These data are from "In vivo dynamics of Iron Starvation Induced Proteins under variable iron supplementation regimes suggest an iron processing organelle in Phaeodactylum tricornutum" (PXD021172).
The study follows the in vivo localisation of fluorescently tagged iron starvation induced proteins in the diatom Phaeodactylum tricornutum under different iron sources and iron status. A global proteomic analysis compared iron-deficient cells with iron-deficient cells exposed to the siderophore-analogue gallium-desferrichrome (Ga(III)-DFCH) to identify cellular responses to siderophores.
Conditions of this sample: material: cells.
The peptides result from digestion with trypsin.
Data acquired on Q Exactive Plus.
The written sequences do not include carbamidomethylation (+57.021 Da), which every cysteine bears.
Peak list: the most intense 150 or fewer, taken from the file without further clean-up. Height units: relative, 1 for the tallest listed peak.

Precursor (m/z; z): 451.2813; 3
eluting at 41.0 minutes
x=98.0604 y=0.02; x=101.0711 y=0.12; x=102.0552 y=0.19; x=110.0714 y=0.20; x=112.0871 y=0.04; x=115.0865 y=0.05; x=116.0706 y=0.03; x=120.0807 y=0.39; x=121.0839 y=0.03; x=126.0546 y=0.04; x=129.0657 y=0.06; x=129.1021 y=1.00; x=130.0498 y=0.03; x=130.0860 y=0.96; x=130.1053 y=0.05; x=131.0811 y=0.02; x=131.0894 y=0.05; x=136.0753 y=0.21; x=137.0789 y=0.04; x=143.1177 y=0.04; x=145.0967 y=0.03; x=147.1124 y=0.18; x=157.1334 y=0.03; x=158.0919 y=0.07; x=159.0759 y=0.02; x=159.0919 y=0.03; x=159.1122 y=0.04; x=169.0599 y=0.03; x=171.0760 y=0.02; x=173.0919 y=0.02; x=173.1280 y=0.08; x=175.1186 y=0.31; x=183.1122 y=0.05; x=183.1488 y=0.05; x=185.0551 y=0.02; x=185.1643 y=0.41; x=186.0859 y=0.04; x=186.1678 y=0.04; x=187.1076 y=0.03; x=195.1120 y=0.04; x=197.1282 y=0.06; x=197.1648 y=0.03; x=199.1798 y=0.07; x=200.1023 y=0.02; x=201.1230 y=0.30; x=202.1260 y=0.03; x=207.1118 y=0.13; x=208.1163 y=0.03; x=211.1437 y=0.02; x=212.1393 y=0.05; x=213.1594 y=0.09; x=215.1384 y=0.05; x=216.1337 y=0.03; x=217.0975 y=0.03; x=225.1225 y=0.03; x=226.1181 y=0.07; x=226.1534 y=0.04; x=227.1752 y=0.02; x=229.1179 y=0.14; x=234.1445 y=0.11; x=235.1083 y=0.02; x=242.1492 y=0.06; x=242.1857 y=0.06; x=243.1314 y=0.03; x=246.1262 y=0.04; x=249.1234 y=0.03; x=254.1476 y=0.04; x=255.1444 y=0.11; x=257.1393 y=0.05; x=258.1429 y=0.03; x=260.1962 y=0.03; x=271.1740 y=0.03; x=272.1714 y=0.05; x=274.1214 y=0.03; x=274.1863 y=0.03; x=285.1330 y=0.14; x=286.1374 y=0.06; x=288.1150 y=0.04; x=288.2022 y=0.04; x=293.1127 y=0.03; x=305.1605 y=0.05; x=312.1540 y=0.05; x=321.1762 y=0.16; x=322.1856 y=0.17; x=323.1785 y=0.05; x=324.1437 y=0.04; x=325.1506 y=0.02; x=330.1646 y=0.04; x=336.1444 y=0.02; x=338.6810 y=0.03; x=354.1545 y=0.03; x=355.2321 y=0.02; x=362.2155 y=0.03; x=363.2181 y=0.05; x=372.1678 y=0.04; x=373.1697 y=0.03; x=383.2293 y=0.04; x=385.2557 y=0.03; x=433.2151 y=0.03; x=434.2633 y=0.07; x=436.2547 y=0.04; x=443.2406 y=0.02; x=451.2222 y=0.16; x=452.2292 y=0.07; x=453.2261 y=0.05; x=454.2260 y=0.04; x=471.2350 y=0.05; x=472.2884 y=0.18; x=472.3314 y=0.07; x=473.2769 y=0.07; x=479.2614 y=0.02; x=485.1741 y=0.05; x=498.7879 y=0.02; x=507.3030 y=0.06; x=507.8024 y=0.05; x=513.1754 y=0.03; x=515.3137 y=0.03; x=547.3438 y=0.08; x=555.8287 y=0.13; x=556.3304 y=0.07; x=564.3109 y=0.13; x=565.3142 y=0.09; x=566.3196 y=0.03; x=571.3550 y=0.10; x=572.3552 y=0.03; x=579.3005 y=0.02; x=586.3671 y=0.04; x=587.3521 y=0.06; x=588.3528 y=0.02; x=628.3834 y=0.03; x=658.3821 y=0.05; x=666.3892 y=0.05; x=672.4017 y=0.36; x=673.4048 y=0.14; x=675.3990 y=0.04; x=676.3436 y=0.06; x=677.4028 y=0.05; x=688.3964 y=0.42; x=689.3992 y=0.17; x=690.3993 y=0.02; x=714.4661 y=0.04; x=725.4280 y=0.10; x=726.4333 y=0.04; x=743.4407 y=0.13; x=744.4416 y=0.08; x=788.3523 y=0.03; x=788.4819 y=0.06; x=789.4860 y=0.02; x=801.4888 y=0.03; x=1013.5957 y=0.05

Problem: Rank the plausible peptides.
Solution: IKPPQLQLLSSK
How sure: 99%
Could also be: -

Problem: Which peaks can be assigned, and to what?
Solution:
101.0711	immonium Q
129.1021	y1-H2O
130.0860	y1-NH3
130.1053	y1-H2O isotope
131.0894	y1-NH3 isotope
147.1124	y1
216.1337	y2-H2O
234.1445	y2
242.1857	b2
321.1762	y3
355.2321	LQL internal
434.2633	y4
436.2547	PPQL internal
498.7879	y9-NH3 2+
507.3030	y9 2+
507.8024	y9 2+ isotope
547.3438	y5
555.8287	y10 2+
556.3304	y10 2+ isotope
564.3109	PPQLQ internal
565.3142	PPQLQ internal isotope
566.3196	PPQLQ internal 2nd isotope
658.3821	y6-NH3
675.3990	y6
788.4819	y7
789.4860	y7 isotope
1013.5957	y9
Likely also present: ESLVSLPR, charge 2, m/z 450.76; its peaks: y1 175.1186, y2 272.1714, b3 330.1646, y3 385.2557, y4 472.2884, y5 571.3550